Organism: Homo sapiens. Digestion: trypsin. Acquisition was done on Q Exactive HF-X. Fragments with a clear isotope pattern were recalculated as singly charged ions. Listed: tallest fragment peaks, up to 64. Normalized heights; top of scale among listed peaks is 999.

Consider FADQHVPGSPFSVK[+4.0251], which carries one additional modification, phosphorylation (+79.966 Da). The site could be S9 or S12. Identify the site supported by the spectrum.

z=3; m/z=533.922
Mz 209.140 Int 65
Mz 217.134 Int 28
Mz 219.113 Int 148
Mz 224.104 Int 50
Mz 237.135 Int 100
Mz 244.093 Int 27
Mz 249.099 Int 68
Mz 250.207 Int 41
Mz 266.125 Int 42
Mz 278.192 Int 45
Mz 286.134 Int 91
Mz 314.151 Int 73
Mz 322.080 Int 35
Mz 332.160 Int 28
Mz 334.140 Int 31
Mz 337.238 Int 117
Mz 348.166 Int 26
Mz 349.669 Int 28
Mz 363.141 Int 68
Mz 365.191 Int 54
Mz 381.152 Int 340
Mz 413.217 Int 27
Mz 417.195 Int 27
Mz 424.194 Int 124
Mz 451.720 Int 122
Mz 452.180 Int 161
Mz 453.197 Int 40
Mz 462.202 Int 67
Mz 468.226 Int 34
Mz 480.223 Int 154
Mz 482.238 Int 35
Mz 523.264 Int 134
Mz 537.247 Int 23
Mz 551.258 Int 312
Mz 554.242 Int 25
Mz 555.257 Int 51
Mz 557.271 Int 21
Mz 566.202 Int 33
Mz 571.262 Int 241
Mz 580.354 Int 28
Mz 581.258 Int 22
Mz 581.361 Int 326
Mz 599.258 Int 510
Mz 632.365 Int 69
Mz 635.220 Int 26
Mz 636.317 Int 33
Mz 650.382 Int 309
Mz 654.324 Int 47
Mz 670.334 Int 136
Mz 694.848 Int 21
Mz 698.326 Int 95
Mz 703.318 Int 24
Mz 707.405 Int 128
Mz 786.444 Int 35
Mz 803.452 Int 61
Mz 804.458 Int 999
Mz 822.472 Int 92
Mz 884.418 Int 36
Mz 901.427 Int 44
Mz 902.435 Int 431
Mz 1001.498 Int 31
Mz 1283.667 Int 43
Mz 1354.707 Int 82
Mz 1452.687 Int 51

When tested against y3+ at 337.238 and y5+ at 581.361, the placement at S9 holds and the placement at S12 does not. S9 bears the modification, and the peptide is FADQHVPGS[+79.9663]PFSVK[+4.0251].

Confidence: confident, 99%
Marked peaks:
209.14: internal HV-CO
219.11: b2+
237.14: internal HV
244.09: internal DQ
250.21: y2+
266.13: internal QH
314.15: internal PFS-H2O
322.08: internal PGS[+79.9663]
332.16: internal PFS
334.14: b3+
337.24: y3+
349.67: b6++
365.19: internal QHV
381.15: internal DQH
451.72: y8++
462.20: b4+
480.22: internal DQHV
566.20: internal PGS[+79.9663]PF
571.26: a5+
581.36: y5+
599.26: b5+
650.38: y6-H3PO4+
670.33: a6+
698.33: b6+
707.41: y7-H3PO4+
804.46: y8-H3PO4+
884.42: y8-H2O+
902.44: y8+
1001.50: y9+
1283.67: y12-H3PO4+
1354.71: y13-H3PO4+
1452.69: y13+